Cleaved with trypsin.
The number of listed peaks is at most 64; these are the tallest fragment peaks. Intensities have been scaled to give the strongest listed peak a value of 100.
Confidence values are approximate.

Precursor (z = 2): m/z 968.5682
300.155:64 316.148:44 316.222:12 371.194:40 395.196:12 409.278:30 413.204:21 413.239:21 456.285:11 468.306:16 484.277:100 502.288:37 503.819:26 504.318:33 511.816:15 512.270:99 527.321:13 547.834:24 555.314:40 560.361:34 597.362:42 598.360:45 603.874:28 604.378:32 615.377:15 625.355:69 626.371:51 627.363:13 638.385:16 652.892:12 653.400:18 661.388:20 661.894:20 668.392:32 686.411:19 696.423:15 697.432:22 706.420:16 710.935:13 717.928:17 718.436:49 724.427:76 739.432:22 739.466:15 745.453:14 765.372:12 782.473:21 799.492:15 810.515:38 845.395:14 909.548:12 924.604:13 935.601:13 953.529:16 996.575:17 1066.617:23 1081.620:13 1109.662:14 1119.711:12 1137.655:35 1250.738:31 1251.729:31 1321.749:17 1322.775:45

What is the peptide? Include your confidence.
DLSPVIVTQLALAIADLAL
Match probability: 99%
Runners-up: nothing close

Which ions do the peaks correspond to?
316.222  y3
502.288  y5
615.377  y6
686.411  y7
799.492  y8
316.148  b3
413.204  b4
512.270  b5
625.355  b6
724.427  b7
953.529  b9
1066.617  b10
1137.655  b11
1250.738  b12
413.239  y4-H2O
484.277  y5-H2O
597.362  y6-H2O
668.392  y7-H2O
395.196  b4-H2O
706.420  b7-H2O
1109.662  a11
300.155  IAD internal
371.194  AIAD internal
409.278  PVIV internal
638.385  PVIVTQ internal

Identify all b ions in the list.
b3, b4, b5, b6, b7, b9, b10, b11 and b12.

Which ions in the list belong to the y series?
y3, y5, y6, y7 and y8.

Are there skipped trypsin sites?
There are none.

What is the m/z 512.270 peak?
Ion: b5. m/z: 512.270. Corresponds to the first 5 residues (DLSPV), charge 1+.